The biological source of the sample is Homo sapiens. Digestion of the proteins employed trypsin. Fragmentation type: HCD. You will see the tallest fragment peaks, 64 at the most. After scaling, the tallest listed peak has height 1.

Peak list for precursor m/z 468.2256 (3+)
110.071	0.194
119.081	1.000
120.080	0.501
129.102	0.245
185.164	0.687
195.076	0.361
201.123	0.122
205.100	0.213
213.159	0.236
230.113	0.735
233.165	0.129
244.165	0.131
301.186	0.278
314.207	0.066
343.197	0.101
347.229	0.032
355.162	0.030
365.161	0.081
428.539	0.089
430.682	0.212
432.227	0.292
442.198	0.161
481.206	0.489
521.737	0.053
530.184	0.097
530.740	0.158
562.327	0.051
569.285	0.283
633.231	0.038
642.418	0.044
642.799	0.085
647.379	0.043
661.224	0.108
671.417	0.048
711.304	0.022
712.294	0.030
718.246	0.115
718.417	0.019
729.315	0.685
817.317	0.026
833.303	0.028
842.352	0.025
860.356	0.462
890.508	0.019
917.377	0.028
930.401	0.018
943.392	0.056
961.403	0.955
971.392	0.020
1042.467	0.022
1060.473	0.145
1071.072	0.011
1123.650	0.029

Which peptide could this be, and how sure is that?
TQLVTMC(cam)HMGPK - 0.99

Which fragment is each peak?
  110.071 H immonium
  129.102 y1-H2O+
  185.164 internal-LV-CO
  201.123 internal-VT
  213.159 internal-LV
  230.113 b2+
  244.165 y2+
  301.186 y3+
  314.207 internal-LVT
  343.197 b3+
  365.161 y6++
  430.682 y7++
  432.227 y4+
  481.206 y8++
  521.737 y9-H2O++
  530.184 internal-TMC(cam)H
  530.740 y9++
  569.285 y5+
  642.799 y11-NH3++
  712.294 y6-NH3+
  729.315 y6+
  860.356 y7+
  943.392 y8-H2O+
  961.403 y8+
  1042.467 y9-H2O+
  1060.473 y9+